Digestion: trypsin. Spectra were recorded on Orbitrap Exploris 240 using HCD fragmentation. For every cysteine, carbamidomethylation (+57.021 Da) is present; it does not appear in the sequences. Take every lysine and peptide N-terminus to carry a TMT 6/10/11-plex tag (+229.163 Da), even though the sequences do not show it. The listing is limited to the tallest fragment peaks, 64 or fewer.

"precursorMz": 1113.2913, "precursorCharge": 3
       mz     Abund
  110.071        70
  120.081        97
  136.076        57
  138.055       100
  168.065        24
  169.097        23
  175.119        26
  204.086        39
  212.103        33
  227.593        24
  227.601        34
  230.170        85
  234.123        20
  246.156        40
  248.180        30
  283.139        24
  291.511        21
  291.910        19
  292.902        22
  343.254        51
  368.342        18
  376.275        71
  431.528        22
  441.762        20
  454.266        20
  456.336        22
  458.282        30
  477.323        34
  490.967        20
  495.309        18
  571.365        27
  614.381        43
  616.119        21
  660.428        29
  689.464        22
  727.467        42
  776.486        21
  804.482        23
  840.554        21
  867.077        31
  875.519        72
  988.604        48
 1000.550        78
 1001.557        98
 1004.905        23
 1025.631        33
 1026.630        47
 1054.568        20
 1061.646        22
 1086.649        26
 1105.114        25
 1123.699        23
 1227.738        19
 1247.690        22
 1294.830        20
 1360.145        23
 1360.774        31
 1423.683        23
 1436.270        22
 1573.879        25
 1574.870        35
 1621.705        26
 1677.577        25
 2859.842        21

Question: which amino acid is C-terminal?
K, lysine.

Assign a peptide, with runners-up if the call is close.
IIGFGSALLEEVDPNPANFVGAGIIHTK [0.99]

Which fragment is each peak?
  110.071 imm H
  120.081 imm F
  230.170 tag ion
  283.139 internal NPA
  343.254 b1
  376.275 y1
  456.336 b2
  477.323 y2
  614.381 y3
  660.428 b4
  727.467 y4
  776.486 a6
  804.482 b6
  840.554 y5
  875.519 b7
  988.604 b8
  1025.631 y8
  1054.568 y18++
  1573.879 b13
  1574.870 b13 isotope

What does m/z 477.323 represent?
Identity of m/z 477.323: y2 - the last 2 residues (TK), charge 1+.

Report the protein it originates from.
AP-2 complex subunit alpha-2 (Ap2a2, P17427), residues 869 to 896.

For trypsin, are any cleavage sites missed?
No missed cleavages.